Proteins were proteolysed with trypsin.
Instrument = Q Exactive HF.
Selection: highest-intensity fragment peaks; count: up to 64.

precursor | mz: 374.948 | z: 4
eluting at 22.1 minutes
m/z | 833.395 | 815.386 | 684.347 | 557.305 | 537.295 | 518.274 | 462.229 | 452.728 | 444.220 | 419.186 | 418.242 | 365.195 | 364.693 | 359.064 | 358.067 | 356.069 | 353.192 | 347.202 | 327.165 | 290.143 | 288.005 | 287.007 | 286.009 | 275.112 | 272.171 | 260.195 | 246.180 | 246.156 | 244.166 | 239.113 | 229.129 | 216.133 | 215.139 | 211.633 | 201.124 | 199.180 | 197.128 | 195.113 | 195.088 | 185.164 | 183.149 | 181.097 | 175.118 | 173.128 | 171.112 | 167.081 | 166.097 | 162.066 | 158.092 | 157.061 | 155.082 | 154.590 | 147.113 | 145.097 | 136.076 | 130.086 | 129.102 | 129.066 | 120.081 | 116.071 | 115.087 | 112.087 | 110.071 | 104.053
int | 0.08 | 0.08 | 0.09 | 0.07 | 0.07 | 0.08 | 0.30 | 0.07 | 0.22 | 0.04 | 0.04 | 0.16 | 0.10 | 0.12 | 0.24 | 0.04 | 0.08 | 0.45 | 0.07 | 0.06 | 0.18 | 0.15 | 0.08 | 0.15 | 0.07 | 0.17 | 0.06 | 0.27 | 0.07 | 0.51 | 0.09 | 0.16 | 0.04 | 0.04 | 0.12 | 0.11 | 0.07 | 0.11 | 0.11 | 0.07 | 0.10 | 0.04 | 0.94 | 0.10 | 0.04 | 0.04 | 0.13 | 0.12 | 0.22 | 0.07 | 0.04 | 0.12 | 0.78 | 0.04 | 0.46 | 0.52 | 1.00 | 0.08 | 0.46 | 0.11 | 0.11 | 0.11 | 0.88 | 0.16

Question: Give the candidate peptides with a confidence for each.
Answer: HTPISKQ(deam)EIDTAR
Conf.: very likely

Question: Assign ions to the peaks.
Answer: y1 (175.118); y2 (246.156); y3 (347.202); y4 (462.229); y7 (833.395); b2 (239.113); b9++ (518.274); y1-NH3 (158.092); y2-NH3 (229.129); y4-H2O (444.220); y5-H2O (557.305); y7-H2O (815.386); b8-H2O++ (452.728); Imm-H (110.071); Imm-R-NH3 (112.087)

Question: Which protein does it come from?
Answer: Histone-lysine N-methyltransferase, H3 lysine-79 specific (DOT1, Q04089), residues 144 to 156.

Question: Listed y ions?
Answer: y1, y2, y3, y4 and y7.

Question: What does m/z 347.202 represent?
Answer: Peak m/z 347.202 -> y3: the last 3 residues (TAR), charge 1+.

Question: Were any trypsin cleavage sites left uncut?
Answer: The missed-cleavage count is 1, with no cut after K6.